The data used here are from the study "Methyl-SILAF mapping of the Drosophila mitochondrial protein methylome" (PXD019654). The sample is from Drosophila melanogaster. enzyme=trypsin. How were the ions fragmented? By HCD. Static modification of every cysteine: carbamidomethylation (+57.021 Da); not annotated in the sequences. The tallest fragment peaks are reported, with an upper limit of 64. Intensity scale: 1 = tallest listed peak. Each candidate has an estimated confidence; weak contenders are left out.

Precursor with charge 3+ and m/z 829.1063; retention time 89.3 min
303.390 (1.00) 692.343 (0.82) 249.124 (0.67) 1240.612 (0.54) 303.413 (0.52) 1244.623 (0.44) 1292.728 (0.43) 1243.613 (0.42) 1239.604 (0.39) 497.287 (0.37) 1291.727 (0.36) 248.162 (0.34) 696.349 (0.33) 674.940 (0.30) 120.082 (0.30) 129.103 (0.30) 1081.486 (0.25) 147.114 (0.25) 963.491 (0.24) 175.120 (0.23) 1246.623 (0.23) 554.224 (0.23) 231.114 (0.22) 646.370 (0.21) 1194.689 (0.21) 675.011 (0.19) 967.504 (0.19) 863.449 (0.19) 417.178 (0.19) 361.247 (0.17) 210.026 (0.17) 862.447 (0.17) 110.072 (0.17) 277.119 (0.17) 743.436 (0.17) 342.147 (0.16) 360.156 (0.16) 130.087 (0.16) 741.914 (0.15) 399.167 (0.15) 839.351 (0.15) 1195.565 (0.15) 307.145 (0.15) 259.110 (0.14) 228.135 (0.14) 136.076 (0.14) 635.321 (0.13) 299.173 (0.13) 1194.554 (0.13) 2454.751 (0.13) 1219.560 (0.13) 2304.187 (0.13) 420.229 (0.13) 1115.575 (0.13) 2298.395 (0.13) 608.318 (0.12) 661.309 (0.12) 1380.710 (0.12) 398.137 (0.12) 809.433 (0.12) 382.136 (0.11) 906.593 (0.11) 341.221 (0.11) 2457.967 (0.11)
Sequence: EDHATPSTIELPPPEKPEGVITK - 99%
Molecular formula: C110H177N27O38 | Calculated mass: 2484.2748 Da | Precursor error: +9.0 ppm | From protein: GEO12235p1 (Mia40, Q9VAA6) | Organism: Drosophila melanogaster | Measured neutral mass: 2484.297 Da
Peak annotations:
1292.728 → y12 M+1
1291.727 → y12
248.162 → y2
129.103 → y1-H2O
1081.486 → b10
147.114 → y1
554.224 → b5
646.370 → y6
1194.689 → y11
361.247 → y3
110.072 → imm H
743.436 → y7
130.087 → y1-NH3
839.351 → b8
1195.565 → b11 M+1
1194.554 → b11
382.136 → b3